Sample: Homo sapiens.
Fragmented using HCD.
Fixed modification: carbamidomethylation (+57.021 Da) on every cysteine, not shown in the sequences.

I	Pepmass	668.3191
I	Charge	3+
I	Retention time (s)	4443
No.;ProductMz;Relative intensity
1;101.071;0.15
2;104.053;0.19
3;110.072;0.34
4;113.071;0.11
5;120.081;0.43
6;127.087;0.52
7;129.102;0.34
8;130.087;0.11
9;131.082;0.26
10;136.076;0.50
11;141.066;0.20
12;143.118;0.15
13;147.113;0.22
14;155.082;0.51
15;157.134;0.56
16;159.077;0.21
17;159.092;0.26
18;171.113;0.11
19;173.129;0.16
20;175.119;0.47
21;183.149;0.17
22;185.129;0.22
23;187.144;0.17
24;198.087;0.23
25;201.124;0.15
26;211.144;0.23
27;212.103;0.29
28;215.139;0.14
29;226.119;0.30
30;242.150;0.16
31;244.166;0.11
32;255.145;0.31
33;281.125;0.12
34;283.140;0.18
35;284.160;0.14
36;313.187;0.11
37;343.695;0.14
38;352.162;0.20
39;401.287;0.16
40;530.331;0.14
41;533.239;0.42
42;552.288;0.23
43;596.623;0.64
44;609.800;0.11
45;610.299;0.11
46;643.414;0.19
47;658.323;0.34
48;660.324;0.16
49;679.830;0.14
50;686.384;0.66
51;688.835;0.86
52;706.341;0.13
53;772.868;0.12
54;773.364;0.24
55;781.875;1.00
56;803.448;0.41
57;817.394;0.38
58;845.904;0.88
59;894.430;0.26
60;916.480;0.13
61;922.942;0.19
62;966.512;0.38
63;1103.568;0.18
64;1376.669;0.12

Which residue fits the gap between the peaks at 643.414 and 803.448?
The gap comes to 160.034. The residue that fits is cysteine (C) with carbamidomethylation, residue mass 160.031.

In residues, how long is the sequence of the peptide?
18 amino acid residues.

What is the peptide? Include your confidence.
ASGPGAWGTDHYCLELLR - high

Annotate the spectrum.
| m/z | ion |
|---|---|
| 110.072 | immonium H |
| 127.087 | internal-GP-CO |
| 131.082 | a2 |
| 136.076 | immonium Y |
| 141.066 | b2-H2O |
| 155.082 | internal-GP |
| 159.077 | b2 |
| 159.092 | immonium W |
| 175.119 | y1 |
| 198.087 | b3-H2O |
| 212.103 | internal-GPG |
| 226.119 | internal-PGA |
| 283.140 | internal-GPGA |
| 352.162 | b5-H2O |
| 401.287 | y3 |
| 530.331 | y4 |
| 552.288 | y8++ |
| 596.623 | y15+++ |
| 609.800 | y9++ |
| 610.299 | y9++ M+1 |
| 643.414 | y5 |
| 660.324 | y10++ |
| 679.830 | y11-H2O++ |
| 688.835 | y11++ |
| 772.868 | y12-H2O++ |
| 773.364 | y12-NH3++ |
| 781.875 | y12++ |
| 803.448 | y6 |
| 817.394 | y13++ |
| 845.904 | y14++ |
| 894.430 | y15++ |
| 922.942 | y16++ |
| 966.512 | y7 |
| 1103.568 | y8 |
| 1376.669 | y11 |